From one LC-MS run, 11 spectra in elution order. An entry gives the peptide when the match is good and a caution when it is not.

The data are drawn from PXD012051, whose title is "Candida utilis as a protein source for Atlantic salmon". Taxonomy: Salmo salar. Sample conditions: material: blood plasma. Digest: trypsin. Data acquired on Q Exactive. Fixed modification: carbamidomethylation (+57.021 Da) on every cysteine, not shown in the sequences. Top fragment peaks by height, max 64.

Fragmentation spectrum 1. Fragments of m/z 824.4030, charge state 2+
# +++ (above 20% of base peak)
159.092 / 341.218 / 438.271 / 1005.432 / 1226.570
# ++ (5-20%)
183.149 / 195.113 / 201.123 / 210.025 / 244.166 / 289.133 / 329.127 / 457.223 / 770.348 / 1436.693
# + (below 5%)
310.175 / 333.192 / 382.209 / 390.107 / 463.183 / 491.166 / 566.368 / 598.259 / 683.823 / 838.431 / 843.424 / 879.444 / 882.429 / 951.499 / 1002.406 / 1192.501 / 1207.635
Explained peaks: y2 244.166 | y3 341.218 | y4 438.271 | b3 329.127 | b4 457.223 | b8 838.431 | internal PP 195.113 | internal CK 289.133 | internal PQGV 382.209
Best match: PACKPQGVPCDPPPK, 0.70

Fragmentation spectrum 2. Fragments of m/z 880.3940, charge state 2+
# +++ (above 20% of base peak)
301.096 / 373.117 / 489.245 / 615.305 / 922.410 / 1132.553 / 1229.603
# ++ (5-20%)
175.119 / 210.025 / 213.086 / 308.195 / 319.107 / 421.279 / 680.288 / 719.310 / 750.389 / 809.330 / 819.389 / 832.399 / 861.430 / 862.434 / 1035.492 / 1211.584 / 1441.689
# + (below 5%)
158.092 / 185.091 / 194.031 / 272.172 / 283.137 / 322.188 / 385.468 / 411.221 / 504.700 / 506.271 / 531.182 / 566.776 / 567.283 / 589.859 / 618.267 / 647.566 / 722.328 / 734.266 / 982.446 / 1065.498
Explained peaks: y3 411.221 | y6 680.288 | y7 809.330 | y8 922.410 | y9 1035.492 | y10 1132.553 | y10^2 566.776 | y11 1229.603 | y11^2 615.305 | y13 1441.689 | b3 319.107 | b5 531.182 | y11-18 1211.584 | b3-18 301.096 | internal PD-28 185.091 | internal PD 213.086 | internal PPI 308.195 | internal CPD 373.117 | internal PPII 421.279 | y10^2 iso1 567.283
Best match: ASCPDPPIIEN[Ammonia-loss]GDYTK, 0.70

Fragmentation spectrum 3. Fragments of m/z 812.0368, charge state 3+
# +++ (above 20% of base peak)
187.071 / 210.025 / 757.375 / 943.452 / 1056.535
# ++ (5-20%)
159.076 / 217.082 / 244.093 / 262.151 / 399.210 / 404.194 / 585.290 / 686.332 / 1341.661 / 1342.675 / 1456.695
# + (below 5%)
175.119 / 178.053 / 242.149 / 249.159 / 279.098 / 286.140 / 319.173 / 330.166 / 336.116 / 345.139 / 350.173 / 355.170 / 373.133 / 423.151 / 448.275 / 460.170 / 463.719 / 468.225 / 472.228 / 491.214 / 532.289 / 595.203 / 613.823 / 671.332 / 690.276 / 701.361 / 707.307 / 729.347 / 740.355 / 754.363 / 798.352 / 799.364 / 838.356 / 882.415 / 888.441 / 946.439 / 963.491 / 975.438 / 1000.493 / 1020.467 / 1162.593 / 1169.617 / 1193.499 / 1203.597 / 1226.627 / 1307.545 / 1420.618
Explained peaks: y3 404.194 | y4 532.289 | y8 1020.467 | y11 1307.545 | y12 1420.618 | b2 217.082 | b3 330.166
Best match: TDIFWSVYIDGDQCAEKPCK at M+2, 0.90
Elemental formula: C107H158N26O35S2 | Share of listed intensity explained: 5% | Residues whose order the peaks leave open: T1-D2, F4-Y8, D10-D12, Q13-E16, P18-K20

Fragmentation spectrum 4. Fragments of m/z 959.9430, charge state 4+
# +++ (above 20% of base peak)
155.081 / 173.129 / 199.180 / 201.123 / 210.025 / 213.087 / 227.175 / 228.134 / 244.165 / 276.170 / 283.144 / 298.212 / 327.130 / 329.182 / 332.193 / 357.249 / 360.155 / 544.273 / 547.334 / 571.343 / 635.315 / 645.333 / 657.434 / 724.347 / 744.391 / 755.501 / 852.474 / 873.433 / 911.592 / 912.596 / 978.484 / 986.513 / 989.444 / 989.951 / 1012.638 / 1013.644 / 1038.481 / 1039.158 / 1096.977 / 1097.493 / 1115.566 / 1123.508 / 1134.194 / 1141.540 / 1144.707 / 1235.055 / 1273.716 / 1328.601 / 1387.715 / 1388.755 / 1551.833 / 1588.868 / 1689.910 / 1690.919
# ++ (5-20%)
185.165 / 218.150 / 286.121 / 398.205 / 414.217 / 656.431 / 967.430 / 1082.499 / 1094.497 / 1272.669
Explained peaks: y2 218.150 | y3 332.193 | y5 544.273 | y7 744.391 | y8 873.433 | y9 986.513 | y10 1115.566 | y19^2 989.444 | y21^2 1096.977 | y23^2 1235.055 | b6 724.347 | b11^2 635.315 | y2-17 201.123 | a2 283.144 | internal PGM 286.121 | internal PDN 327.130 | internal ITN 329.182 | internal PFD 360.155 | internal KPGM 414.217 | y19^2 iso1 989.951
Best match: YFKPGMPFDVSVYITNPDNSPASGVEIEVTPDNAK + a calcium ion in place of two protons (+37.947 Da) (site open), 0.40

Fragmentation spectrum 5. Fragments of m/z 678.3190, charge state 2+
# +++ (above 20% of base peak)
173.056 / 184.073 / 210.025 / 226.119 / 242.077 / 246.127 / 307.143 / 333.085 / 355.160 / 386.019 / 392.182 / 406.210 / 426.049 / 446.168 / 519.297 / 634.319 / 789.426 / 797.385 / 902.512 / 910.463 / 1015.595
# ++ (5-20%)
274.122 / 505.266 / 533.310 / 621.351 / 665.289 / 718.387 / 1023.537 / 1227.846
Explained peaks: y2 307.143 | y3 406.210 | y4 519.297 | y5 634.319 | y6 797.385 | y7 910.463 | b1 173.056 | b2 333.085 | b3 446.168 | internal CL-28 246.127 | internal CL 274.122 | internal LYD 392.182 | internal LLYD 505.266
Best match: [Carbamyl]-ECLLYDLVCK, 0.90
Elemental formula: C58H94N14O19S2 | Share of listed intensity explained: 57% | Residues whose order the peaks leave open: C9-K10

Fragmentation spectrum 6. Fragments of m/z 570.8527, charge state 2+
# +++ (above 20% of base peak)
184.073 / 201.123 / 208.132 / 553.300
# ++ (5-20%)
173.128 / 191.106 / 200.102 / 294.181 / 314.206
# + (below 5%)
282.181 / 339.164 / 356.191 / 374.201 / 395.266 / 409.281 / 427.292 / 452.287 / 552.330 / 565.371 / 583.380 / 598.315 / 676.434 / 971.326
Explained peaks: y3 374.201 | b2 201.123 | b3 314.206 | b4 427.292 | b6 583.380 | y3-18 356.191 | y6-17 598.315 | b4-18 409.281 | b6-18 565.371 | a2 173.128
Best match: SLILVGLAQNL, 0.99
Elemental formula: C52H93N13O15 | Share of listed intensity explained: 26% | Residues whose order the peaks leave open: S1-L2, V5-G6, L7-A8, Q9-L11

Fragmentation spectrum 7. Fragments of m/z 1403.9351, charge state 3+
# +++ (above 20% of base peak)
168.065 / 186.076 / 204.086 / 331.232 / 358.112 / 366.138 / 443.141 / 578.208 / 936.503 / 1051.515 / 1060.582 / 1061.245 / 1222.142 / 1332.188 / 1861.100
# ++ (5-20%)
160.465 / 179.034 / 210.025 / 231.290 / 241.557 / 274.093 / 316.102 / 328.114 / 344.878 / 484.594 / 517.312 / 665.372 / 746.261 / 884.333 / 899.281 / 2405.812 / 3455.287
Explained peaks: y3 331.232 | y4 517.312 | y8 936.503 | y9 1051.515 | b7-17 746.261
Best match: TCGLCGNFNTVPDDDYTAQEGFLTDDSYDFANSWALK at M+2, 0.55

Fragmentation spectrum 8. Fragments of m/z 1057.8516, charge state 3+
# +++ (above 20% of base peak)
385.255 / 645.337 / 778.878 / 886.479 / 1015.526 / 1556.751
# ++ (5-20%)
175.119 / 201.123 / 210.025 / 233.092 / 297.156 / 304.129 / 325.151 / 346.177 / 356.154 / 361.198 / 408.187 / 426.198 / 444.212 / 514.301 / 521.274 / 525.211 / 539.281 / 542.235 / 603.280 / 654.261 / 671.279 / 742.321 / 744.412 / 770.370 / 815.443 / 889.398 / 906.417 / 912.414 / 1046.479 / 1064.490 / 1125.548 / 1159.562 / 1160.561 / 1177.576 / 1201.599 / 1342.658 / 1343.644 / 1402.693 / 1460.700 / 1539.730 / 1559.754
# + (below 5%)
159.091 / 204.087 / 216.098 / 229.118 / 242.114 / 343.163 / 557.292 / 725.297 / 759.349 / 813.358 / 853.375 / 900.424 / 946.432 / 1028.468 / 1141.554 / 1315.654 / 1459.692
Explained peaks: y1 175.119 | y3 385.255 | y4 514.301 | y5 645.337 | y6 744.412 | y7 815.443 | y8 886.479 | y9 1015.526 | y10 1201.599 | y11 1315.654 | y12 1402.693 | y13 1459.692 | b2 229.118 | b3 343.163 | b4 444.212 | b5 557.292 | b7 759.349 | b8 906.417 | b10 1064.490 | b11 1177.576 | b3-18 325.151 | b4-18 426.198 | b5-18 539.281 | b7-17 742.321 | b8-17 889.398 | b9-17 946.432 | b10-18 1046.479 | b11-18 1159.562 | b11-17 1160.561 | a2 201.123 | internal NT 216.098 | Imm-W 159.091 | y13 iso1 1460.700
Best match: EVNTLSDFGTLYSAVP[Oxidation]GSNWEAAVMEPLR at M+2, 0.99
Elemental formula: C140H213N35O47S | Share of listed intensity explained: 50% | Residues whose order the peaks leave open: E1-V2, S6-D7, G9-T10, Y12-P16, P27-L28

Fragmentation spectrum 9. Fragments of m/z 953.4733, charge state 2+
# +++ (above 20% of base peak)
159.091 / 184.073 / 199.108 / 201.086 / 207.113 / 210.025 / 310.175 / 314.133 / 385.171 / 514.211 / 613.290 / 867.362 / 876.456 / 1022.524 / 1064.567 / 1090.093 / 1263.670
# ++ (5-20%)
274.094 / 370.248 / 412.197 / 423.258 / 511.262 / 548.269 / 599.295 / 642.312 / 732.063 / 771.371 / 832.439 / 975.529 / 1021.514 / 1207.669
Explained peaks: y2 310.175 | y3 423.258 | y8 1064.567 | b2 199.108 | b3 314.133 | b4 385.171 | b5 514.211 | b6 613.290 | internal AE 201.086 | internal PWQ 412.197 | internal PWQV 511.262 | Imm-W 159.091
Best match: [Formyl]-GIDAEVASAPWQVMLYK, 0.90
Elemental formula: C87H132N20O26S | Share of listed intensity explained: 49% | Residues whose order the peaks leave open: G1-I2, A7-A9, P10-M14, Y16-K17

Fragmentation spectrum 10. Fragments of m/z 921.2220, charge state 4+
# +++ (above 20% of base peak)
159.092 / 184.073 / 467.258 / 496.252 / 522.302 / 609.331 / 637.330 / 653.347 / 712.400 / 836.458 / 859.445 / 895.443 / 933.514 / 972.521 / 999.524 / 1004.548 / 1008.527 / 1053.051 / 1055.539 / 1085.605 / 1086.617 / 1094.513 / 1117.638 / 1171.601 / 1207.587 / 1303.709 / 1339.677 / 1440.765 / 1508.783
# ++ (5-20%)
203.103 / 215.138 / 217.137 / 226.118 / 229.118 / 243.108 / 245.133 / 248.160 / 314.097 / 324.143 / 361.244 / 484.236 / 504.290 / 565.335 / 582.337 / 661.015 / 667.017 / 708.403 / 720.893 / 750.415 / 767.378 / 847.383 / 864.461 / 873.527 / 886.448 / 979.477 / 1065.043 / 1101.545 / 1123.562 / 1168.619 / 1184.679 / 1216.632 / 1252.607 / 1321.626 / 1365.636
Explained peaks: y4 496.252 | y5 609.331 | y6 708.403 | y8 836.458 | y9 933.514 | y9^2 467.258 | y10 1004.548 | y11 1117.638 | y12 1303.709 | y13 1440.765 | y13^2 720.893 | y19^2 1053.051 | y22^2 1216.632 | b2 203.103 | b9 886.448 | internal APG 226.118 | internal PTGLD 484.236 | Imm-W 159.092
Best match: TTLDSPTGLDFTDVLTN[Deamidated]SFTIHWLAPGAVITGYR at M+1, 0.75; or TTLDSPTGLDFTDVLTNSFTIHWLAPGAVITGYR at M+2, 0.15

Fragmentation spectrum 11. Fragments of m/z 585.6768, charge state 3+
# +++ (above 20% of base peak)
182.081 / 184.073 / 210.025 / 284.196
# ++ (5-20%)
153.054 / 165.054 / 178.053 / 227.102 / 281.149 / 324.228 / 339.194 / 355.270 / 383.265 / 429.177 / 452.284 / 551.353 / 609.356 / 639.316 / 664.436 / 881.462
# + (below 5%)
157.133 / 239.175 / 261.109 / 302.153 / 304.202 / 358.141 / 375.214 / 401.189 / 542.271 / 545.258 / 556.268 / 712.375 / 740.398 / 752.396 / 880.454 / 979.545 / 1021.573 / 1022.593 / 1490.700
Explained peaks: y1 182.081 | y2 281.149 | b3 284.196 | b4 383.265 | b6 609.356 | b7 740.398 | b10 1021.573 | a2 157.133 | a4 355.270 | internal PLL 324.228 | internal PEM 358.141 | internal PEMA 429.177 | internal PLLQ 452.284 | internal PLLQV 551.353 | internal PEMAPL 639.316 | internal PLLQVL 664.436
Best match: LAVVPEMAPLLQVLVY, 0.90
Elemental formula: C84H139N17O21S | Share of listed intensity explained: 38% | Residues whose order the peaks leave open: L1-V3, P5-E6, A8-L10, L11-L14